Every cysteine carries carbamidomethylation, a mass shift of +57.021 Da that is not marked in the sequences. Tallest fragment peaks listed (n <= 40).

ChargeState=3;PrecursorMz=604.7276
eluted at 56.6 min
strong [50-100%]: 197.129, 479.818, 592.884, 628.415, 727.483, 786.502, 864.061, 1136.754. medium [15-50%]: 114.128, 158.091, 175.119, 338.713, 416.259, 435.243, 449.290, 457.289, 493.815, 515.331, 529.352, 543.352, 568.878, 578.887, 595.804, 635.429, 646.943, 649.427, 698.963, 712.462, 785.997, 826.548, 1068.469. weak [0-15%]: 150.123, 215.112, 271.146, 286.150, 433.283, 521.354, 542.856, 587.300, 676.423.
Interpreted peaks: {"175.12": "y1", "416.26": "y4", "515.33": "y5", "628.42": "y6", "727.48": "y7", "826.55": "y8", "1136.75": "y11", "568.88": "y11++", "646.94": "y12++", "712.46": "y13++", "786.00": "y14++", "864.06": "y15++", "676.42": "b5", "338.71": "b5++", "493.82": "b8++", "543.35": "b9++", "592.88": "b10++", "649.43": "b11++", "698.96": "b12++", "158.09": "y1-NH3", "215.11": "y2-NH3", "286.15": "y3-NH3", "435.24": "int K[+28.0313]FM", "786.50": "y14++ isotope"}
Match: [+28.0313]-GK[+28.0313]FMK[+28.0313]PGK[+28.0313]VVLVLAGR (prob. 0.90)
PTMs: dimethylation on the N-terminus, dimethylation on K2, dimethylation on K5 and dimethylation on K8
Formula: C87H154N22O17S
Error: +1.5 ppm
Species: Mus musculus

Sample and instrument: The biological source of the sample is Mus musculus. Experimental condition: strain: C57BL/6; material: primary cortical neurons (embryonic, 7 days in vitro); medium: neurobasal medium with B27; extract: N-terminal peptide enrichment (TAILS); fraction: fraction 2. Proteolytic enzyme: trypsin. Measured on LTQ Orbitrap (HCD).